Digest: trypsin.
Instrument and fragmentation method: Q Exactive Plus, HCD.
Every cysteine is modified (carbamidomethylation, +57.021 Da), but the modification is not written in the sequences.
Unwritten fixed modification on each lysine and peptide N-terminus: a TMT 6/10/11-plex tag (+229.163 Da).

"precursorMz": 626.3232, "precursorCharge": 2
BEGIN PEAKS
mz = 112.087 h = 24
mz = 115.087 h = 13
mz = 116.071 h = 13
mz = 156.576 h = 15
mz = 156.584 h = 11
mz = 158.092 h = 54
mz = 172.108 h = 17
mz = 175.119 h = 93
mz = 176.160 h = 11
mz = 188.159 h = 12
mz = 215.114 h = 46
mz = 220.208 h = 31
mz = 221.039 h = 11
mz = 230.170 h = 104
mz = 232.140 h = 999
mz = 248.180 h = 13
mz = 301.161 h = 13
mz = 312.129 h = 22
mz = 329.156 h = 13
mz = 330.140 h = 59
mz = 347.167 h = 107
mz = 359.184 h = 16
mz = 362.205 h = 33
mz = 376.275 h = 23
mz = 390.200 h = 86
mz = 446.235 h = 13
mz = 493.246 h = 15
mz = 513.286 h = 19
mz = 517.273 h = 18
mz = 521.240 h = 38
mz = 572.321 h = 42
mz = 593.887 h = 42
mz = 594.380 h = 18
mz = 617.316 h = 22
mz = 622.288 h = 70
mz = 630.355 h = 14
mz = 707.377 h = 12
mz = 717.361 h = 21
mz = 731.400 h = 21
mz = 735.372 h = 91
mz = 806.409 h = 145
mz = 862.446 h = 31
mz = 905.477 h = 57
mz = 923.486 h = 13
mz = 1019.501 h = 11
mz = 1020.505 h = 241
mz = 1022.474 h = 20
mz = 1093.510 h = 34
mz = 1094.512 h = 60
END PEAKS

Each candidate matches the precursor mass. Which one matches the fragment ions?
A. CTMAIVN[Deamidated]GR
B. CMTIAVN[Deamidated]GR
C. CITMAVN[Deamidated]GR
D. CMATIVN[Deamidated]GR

Best fit: B

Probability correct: 99%
Fragment matches: immonium R-NH3 112.087 | y1-NH3 158.092 | y1 175.119 | y2-NH3 215.114 | intact tag 230.170 | y2 232.140 | y3-H2O 329.156 | y3-NH3 330.140 | y3 347.167 | a1 362.205 | b1 390.200 | y4 446.235 | a2 493.246 | y5 517.273 | b2 521.240 | p-H2O 2+ 617.316 | b3 622.288 | y6 630.355 | a4 707.377 | b4-H2O 717.361 | y7 731.400 | b4 735.372 | b5 806.409 | y8 862.446 | b6 905.477 | b7 1020.505